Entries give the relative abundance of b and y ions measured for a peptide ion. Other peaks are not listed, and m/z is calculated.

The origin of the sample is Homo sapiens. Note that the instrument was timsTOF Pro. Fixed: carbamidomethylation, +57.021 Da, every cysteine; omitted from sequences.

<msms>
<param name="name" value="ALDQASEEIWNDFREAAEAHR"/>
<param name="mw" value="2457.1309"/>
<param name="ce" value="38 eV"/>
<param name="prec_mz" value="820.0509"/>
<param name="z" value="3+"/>
<m_z>383.215 470.241 499.251 543.776 586.283 601.289 654.332 658.311 715.326 751.350 807.892 844.368 872.414 936.935 938.429 980.451 1015.969 1079.999 1137.512 1142.517</m_z>
<relInt>39 60 38 71 98 42 46 51 36 49 57 14 100 13 46 69 79 36 64 33</relInt>
<annotation>"y3" "y8^2+" "b5" "y9^2+" "b6" "y10^2+" "y6" "y11^2+" "b7" "y12^2+" "y13^2+" "b8" "y14^2+" "y15^2+" "b16^2+" "y16^2+" "y17^2+" "y18^2+" "y19^2+" "b20^2+"</annotation>
</msms>

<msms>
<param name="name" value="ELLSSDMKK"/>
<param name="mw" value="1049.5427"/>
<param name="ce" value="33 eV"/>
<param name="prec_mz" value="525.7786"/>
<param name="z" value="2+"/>
<m_z>406.248 521.275 608.307 695.339 808.423 921.507</m_z>
<relInt>100 54 55 55 56 38</relInt>
<annotation>"y3" "y4" "y5" "y6" "y7" "y8"</annotation>
</msms>

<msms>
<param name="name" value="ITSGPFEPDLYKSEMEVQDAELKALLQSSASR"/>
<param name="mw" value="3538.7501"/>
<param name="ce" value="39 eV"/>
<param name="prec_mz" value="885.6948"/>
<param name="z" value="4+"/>
<m_z>167.098 507.252 530.809 587.351 635.311 687.391 718.359 744.904 748.395 808.934 829.409 858.468 861.479 912.922 932.516 1053.031 1060.611 1096.547 1160.594 1173.695 1184.038 1404.708 1453.231</m_z>
<relInt>6 38 20 100 77 57 56 66 41 54 68 67 39 82 61 43 45 70 44 20 76 63 6</relInt>
<annotation>"y3^2+" "y5" "y10^2+" "y11^2+" "y6" "y13^2+" "b13^2+" "y14^2+" "y7" "y15^2+" "b8" "y16^2+" "y8" "b16^2+" "y9" "y19^2+" "y10" "y20^2+" "y21^2+" "y11" "b21^2+" "y25^2+" "b26^2+"</annotation>
</msms>